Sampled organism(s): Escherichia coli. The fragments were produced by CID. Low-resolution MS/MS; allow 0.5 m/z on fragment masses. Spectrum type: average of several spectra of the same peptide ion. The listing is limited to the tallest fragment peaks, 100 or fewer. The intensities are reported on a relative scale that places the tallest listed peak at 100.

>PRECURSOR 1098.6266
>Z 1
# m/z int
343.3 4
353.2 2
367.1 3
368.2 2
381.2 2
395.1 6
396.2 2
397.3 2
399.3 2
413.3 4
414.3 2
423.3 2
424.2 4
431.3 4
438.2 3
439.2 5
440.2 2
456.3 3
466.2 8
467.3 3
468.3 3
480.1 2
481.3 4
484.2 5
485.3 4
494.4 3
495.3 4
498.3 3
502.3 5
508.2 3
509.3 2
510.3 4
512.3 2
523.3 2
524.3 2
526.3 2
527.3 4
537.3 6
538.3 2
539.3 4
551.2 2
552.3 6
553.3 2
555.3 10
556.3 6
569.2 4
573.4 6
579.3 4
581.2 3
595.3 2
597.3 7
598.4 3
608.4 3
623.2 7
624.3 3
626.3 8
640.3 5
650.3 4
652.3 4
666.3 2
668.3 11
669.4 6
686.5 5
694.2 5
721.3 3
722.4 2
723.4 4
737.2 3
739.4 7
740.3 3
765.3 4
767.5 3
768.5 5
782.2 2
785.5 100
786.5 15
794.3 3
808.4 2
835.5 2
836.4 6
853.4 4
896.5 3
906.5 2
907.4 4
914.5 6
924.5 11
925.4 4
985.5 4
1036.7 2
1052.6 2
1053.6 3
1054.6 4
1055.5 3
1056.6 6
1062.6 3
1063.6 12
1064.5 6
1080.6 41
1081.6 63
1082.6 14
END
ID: LAEVLAAANAR
Match confidence: very strong
Runners-up: none in contention
Matched intensity: 42%
Cleavages seen: 3 of 10
Organism: Escherichia coli
Fragment ions: 785.5: y8+; 668.3: b7+; 924.5: b10+; 555.3: y6-H2O+; 1080.6: precursor-H2O+; 1081.6: precursor-NH3+; 669.4: b7+ isotope; 786.5: y8+ isotope; 925.4: b10+ isotope